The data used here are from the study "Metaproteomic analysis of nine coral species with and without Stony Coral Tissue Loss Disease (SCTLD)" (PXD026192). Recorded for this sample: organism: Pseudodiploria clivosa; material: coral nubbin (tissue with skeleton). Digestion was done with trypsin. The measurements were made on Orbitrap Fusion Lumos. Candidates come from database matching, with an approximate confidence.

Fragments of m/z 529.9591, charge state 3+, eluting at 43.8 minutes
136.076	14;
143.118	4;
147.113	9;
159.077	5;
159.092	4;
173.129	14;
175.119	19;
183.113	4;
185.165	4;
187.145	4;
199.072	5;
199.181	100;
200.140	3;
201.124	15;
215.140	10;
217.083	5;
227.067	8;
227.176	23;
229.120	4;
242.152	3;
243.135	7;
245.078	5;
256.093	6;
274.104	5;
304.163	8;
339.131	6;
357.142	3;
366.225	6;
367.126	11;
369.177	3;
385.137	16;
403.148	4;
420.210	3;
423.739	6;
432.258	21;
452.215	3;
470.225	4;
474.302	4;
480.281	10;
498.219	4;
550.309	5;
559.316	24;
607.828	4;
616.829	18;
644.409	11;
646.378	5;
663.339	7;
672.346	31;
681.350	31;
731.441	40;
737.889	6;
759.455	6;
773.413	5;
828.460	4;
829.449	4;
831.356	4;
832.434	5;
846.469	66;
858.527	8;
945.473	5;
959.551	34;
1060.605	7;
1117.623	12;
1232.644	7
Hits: unidentified